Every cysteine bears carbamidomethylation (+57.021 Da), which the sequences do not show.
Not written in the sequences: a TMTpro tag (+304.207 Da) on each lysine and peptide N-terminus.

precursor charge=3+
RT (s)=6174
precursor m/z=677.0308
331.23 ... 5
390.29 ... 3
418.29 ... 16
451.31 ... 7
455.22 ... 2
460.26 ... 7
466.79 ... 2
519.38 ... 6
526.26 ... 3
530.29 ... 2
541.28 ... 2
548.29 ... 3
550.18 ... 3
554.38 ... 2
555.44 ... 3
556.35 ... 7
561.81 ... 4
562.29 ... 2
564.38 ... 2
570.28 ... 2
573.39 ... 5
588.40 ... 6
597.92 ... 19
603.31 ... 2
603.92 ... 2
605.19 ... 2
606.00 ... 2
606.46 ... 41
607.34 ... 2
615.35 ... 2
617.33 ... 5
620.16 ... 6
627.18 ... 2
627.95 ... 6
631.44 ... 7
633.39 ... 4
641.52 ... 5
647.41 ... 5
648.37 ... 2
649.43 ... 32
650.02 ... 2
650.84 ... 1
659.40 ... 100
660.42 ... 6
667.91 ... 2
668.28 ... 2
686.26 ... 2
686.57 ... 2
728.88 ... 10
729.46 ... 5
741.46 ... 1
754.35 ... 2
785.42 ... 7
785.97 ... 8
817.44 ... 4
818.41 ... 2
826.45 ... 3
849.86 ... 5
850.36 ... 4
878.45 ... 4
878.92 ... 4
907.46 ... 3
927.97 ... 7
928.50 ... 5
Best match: ETYGAWSLMLLEGVR - 90%
Elemental formula: C86[13C]7H146N20[15N]2O26S
Precursor mass error: +1.5 ppm
Matched intensity: 22%
Bond coverage: 5 of 14
Protein match: Putative transmembrane protein (KY5_6390c, A0A291QIM0)
Organism: Streptomyces formicae
Neutral mass: 2028.071 Da
Residues whose order the peaks leave open: E1-A5, W6-L8, M9-L10, G13-R15
Labelled peaks: y3 (331.23), y4 (460.26), y5 (573.39), b8-H2O^2 (597.92), b8^2 (606.46), b10^2 (728.88), y7 (817.44), y7 isotope (818.41), b5 (826.45)

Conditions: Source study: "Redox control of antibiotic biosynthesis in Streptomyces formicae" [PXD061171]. The specimen is from Streptomyces formicae. Recorded for this sample: material: whole-cell biomass; medium: SFM agar; time: 5 days growth. Peptides were produced with trypsin as the protease. Tandem mass spectra were obtained on Orbitrap Eclipse by means of CID fragmentation. The fragment scans are low resolution (about ±0.5 m/z).